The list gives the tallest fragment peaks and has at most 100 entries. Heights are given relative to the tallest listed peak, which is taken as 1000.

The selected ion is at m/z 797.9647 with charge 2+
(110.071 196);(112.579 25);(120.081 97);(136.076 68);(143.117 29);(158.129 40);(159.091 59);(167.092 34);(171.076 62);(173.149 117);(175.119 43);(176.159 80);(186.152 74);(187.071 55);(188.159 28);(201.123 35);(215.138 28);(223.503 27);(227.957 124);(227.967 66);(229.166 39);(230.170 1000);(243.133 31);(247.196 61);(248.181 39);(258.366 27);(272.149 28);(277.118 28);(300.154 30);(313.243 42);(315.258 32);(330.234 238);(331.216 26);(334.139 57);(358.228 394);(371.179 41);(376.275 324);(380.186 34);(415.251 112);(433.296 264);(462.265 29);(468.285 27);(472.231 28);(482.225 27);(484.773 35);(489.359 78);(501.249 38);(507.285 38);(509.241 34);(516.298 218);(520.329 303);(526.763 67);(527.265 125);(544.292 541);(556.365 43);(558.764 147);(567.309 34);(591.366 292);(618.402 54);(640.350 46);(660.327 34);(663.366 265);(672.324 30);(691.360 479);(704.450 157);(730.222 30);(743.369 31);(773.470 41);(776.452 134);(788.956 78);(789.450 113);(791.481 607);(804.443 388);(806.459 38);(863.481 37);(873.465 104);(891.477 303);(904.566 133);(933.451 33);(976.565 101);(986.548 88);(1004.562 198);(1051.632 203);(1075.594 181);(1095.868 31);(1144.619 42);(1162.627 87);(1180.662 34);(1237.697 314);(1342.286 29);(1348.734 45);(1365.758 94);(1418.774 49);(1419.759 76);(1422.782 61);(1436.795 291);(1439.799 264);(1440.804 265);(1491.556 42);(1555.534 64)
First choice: [TMT6plex]-QGEFISLASGK[TMT6plex]
Certainty: near certain, 99%
Modifications: a TMT 6/10/11-plex tag on the N-terminus and a TMT 6/10/11-plex tag on K11; Elemental formula: C66[13C]8H121N15[15N]2O21; Calculated mass: 1593.9132 Da; Mass error: +1.0 ppm; Explained intensity: 68%; Bond coverage: 10 of 10; Observed mass: 1593.915 Da
Fragment annotation:
120.081: immonium F
187.071: int(GE)
201.123: int(IS)
230.170: intact tag
277.118: int(EF)
330.234: a1
334.139: int(GEF)
358.228: b1
376.275: y1
415.251: b2
433.296: y2
516.298: a3
520.329: y3
527.265: b3-17
544.292: b3
591.366: y4
663.366: a4
691.360: b4
704.450: y5
773.470: y6-18
776.452: a5
788.956: parent-18^2
789.450: parent-17^2
791.481: y6
804.443: b5
863.481: a6
873.465: b6-18
891.477: b6
904.566: y7
976.565: a7
986.548: b7-18
1004.562: b7
1051.632: y8
1075.594: b8
1144.619: b9-18
1162.627: b9
1237.697: y10

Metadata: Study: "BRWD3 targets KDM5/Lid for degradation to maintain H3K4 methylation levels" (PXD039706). The sample was obtained from Drosophila melanogaster. Digestion was done with trypsin. The measurements used Orbitrap Fusion as the mass spectrometer and HCD for fragmentation.